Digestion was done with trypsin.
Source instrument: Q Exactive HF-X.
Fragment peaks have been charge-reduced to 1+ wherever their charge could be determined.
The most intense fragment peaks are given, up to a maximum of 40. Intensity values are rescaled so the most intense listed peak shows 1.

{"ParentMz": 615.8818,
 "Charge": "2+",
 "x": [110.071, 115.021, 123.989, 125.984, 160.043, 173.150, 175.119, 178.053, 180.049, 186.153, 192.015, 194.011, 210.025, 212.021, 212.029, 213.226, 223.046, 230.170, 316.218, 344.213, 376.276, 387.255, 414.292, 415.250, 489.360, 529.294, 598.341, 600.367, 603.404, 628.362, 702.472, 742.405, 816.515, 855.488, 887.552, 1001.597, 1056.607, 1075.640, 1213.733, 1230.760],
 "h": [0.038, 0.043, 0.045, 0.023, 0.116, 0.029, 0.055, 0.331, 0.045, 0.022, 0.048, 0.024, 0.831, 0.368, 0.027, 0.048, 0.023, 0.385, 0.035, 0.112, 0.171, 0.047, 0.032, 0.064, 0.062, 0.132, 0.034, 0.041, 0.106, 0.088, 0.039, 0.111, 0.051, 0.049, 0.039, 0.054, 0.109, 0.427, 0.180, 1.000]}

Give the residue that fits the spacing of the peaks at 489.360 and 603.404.
Between the peaks lies a gap of 114.044, matching asparagine (N), for which the residue mass is 114.043.

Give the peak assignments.
376.28 [y1+], 489.36 [y2+], 603.40 [y3+], 702.47 [y4+], 816.52 [y5+], 887.55 [y6+], 344.21 [b1+], 415.25 [b2+], 529.29 [b3+], 628.36 [b4+], 742.41 [b5+], 855.49 [b6+], 316.22 [a1+], 387.26 [a2+], 600.37 [a4+], 1230.76 [prec+], 230.17 [cleaved tag]

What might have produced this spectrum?
1) [TMT6plex]-NANVNLK[TMT6plex] | 99%

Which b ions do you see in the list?
b1, b2, b3, b4, b5 and b6.

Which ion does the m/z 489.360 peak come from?
The peak at m/z 489.360 is y2+: the last 2 residues (LK), charge 1+.